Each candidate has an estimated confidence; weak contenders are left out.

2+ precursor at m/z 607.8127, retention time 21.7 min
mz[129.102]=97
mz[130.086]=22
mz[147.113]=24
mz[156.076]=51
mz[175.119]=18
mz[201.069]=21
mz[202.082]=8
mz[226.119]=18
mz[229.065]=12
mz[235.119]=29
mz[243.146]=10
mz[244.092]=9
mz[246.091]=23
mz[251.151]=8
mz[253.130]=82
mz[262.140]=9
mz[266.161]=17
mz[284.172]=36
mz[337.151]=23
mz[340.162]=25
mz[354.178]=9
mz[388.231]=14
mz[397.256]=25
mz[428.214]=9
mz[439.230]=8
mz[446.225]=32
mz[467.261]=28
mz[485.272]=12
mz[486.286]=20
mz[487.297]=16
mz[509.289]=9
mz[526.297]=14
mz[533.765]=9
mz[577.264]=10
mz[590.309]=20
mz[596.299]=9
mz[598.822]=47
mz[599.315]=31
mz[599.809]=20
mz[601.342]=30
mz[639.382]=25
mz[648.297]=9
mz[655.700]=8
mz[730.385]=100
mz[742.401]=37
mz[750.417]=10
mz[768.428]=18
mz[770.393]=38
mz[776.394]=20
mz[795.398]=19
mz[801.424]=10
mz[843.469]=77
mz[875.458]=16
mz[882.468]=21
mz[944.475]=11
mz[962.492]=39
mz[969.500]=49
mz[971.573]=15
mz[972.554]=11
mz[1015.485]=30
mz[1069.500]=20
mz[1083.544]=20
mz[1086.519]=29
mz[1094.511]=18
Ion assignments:
156.08	y(1)
253.13	y(2)
340.16	y(3)
439.23	y(4)
795.40	y(7)
1015.49	y(9)
1086.52	y(10)
776.39	b(7)
875.46	b(8)
962.49	b(9)
235.12	y(2)-H2O
1069.50	y(10)-NH3
944.48	b(9)-H2O
Sequence: KAGYEQVVSPH
Confidence: 99%
PTMs: none; Elemental formula: C54H83N15O17; Matched intensity: 24%; Bonds covered: 7 of 10; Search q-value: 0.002; Protein match: Threonine--tRNA ligase (thrS, A5FP01); Peptide ends: one end was not made by the enzyme; Residues whose order the peaks leave open: G3-Y4, E5-V7

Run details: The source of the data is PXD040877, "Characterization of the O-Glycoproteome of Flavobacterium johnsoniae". Source organism: Flavobacterium johnsoniae UW101. Recorded for this sample: strain: UW101; extract: SDS-PAGE gel bands, trypsin digest. Peptides were produced with trypsin as the protease. Source instrument: Orbitrap Fusion Lumos.